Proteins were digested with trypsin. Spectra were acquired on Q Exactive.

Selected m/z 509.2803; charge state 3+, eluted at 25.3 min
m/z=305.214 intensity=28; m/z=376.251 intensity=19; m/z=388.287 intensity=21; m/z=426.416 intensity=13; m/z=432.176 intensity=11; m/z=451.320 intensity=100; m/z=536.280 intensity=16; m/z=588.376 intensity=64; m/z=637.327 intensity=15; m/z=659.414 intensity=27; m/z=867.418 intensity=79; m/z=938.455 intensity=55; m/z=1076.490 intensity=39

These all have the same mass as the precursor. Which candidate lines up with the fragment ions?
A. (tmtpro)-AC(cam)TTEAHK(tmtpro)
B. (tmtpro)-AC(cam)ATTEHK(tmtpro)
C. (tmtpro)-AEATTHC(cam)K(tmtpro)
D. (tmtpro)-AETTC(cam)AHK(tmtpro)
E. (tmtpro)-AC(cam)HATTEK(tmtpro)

The answer is A, (tmtpro)-AC(cam)TTEAHK(tmtpro).

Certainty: confident
Fragment matches: cleaved tag = 305.214; b1 = 376.251; y1 = 451.320; b2 = 536.280; y2 = 588.376; b3 = 637.327; y3 = 659.414; b5 = 867.418; b6 = 938.455